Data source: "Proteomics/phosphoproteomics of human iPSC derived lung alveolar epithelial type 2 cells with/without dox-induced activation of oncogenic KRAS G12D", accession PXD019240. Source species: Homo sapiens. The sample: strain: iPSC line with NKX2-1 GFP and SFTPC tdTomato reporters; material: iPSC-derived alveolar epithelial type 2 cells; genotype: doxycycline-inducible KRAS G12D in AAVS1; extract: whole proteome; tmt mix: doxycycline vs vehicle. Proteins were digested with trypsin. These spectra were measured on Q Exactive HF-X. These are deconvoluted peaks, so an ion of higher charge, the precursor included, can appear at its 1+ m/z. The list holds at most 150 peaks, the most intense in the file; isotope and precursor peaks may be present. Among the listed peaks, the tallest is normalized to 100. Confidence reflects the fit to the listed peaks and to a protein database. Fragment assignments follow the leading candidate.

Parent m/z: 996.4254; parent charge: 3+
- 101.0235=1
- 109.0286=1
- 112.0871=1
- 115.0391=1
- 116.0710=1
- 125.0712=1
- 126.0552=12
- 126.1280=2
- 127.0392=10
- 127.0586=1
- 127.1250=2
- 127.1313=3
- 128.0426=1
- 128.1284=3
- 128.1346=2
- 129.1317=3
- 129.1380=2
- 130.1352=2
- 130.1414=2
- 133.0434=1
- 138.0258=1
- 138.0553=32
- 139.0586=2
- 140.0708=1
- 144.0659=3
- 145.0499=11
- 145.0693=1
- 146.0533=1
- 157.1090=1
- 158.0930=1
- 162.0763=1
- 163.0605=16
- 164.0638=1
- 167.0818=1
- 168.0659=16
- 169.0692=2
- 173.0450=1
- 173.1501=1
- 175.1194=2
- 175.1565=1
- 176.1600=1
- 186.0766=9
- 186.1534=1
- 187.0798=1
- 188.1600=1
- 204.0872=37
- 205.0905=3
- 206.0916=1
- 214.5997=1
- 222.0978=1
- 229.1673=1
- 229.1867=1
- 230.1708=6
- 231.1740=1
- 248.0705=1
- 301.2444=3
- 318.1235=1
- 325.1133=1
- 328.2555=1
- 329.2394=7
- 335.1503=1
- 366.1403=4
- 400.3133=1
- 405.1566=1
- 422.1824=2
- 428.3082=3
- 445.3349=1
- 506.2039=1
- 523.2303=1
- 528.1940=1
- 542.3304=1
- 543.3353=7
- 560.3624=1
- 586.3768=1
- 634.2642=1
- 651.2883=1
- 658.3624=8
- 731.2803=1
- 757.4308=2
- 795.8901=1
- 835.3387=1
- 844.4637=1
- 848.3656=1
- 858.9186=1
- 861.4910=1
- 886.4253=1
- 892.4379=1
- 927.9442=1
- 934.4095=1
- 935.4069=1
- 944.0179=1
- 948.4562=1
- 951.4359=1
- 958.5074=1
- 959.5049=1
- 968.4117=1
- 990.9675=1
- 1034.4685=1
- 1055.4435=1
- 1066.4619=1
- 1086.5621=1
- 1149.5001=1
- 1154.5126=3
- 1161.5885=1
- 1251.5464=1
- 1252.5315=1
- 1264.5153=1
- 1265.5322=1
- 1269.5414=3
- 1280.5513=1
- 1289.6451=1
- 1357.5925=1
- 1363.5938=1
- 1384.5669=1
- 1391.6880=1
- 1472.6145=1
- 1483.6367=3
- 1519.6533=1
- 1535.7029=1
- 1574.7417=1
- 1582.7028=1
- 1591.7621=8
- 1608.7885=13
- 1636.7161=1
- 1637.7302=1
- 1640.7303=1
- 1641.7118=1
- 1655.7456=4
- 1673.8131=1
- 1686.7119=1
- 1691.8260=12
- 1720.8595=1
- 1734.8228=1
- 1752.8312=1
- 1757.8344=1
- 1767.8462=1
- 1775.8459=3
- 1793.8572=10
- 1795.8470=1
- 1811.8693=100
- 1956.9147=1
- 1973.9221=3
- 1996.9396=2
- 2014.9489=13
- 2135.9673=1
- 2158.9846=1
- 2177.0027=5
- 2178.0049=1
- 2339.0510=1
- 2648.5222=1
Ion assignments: 175.1194: y1, 422.1824: y3, 523.2303: y4, 329.2394: b1, 428.3082: b2, 543.3353: b3, 658.3624: b4, 757.4308: b5, 157.1090: y1-H2O, 301.2444: a1, 138.0553: oxonium HexNAc fragment, 144.0659: oxonium HexNAc fragment, 168.0659: oxonium HexNAc-2H2O, 186.0766: oxonium HexNAc-H2O, 204.0872: oxonium HexNAc, 366.1403: oxonium HexHexNAc, 1608.7885: Y0, 1811.8693: Y1, 2014.9489: Y2, 2177.0027: Y3, 2339.0510: Y4, 248.0705: internal-SC[Carbamidomethyl], 112.0871: immonium R-NH3, 133.0434: immonium C(cam), 230.1708: tag ion, 126.1280: reporter, 127.1250: reporter, 127.1313: reporter, 128.1284: reporter, 128.1346: reporter, 129.1317: reporter, 129.1380: reporter, 130.1352: reporter, 130.1414: reporter, 139.0586: oxonium HexNAc fragment iso1, 145.0693: oxonium HexNAc fragment iso1, 169.0692: oxonium HexNAc-2H2O iso1, 187.0798: oxonium HexNAc-H2O iso1, 205.0905: oxonium HexNAc iso1, 206.0916: oxonium HexNAc iso2, 231.1740: tag ion iso1, 2178.0049: Y3 iso1
ID: [TMT6plex]-VVDDVSN[Glycan:HexNAc2Hex6]QTSC[Carbamidomethyl]R (90%)
Formula: C113[13C]4H196N21[15N]O65S
Mass error: +0.4 ppm
Share of listed intensity explained: 69%
Species: Homo sapiens
Measured neutral mass: 2986.254 Da